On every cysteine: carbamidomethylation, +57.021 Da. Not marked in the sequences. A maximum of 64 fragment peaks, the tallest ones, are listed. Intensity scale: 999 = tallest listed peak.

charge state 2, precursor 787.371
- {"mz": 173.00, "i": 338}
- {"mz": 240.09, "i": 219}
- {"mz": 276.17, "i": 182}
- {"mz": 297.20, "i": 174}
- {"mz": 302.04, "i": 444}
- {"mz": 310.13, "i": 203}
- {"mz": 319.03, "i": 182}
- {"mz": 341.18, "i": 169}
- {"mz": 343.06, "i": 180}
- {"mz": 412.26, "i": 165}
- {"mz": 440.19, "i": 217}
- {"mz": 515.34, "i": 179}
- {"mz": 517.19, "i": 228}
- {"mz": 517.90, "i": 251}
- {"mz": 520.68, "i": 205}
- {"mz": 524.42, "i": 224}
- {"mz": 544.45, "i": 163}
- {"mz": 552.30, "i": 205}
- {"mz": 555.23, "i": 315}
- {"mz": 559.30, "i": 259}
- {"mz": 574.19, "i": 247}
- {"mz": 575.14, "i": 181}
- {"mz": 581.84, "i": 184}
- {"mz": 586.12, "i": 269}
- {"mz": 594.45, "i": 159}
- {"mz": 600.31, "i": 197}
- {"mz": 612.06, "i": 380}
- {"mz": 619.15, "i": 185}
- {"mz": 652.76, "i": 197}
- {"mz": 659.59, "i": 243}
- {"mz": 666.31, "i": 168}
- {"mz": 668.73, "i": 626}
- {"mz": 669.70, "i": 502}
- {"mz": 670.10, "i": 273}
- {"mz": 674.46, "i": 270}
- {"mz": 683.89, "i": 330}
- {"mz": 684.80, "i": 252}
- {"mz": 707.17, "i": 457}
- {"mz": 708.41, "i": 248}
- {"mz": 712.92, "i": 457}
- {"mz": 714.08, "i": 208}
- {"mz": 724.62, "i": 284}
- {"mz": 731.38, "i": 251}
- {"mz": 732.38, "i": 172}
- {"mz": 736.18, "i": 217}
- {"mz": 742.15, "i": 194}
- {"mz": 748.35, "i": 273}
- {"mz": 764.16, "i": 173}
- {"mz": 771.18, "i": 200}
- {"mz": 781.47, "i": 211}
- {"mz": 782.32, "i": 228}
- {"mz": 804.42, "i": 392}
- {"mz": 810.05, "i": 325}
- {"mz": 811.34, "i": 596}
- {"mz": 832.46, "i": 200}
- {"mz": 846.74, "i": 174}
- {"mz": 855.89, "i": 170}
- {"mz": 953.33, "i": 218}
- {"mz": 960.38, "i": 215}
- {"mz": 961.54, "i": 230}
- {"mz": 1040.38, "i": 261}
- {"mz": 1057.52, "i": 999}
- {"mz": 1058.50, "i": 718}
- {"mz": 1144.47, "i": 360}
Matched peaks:
y2 +EK	276.17
y6	731.38
y7 +T	832.46
y9 +GA	960.38
y10 +P	1057.52
y11 +S	1144.47
b2 +DG	173.00
b3 +E	302.04
b5 +QS	517.19
b8 +PGA	742.15
a6	586.12
y10 isotope	1058.50
Proposed peptides:
1. DGEQSPGATLNIDEK: 0.99
PTMs: none; Formula: C64H104N18O28; Theoretical neutral mass: 1572.7267 Da; Share of listed intensity explained: 25%; From protein: 2-isopropylmalate synthase (leuA, Q112U2); Position in protein: 17-31; Order not shown by the fragments: D1-G2, G7-A8, L10-D13, E14-K15

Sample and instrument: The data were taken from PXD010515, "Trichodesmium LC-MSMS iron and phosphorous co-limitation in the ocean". Species of origin: Trichodesmium erythraeum IMS101. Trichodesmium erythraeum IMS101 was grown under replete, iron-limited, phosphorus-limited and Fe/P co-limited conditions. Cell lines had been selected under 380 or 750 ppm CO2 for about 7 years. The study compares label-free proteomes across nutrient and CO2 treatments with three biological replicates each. The sample: strain: IMS101. Proteins were cut into peptides with trypsin. The instrument used was Orbitrap Fusion. The fragment scans are low resolution (about ±0.5 m/z).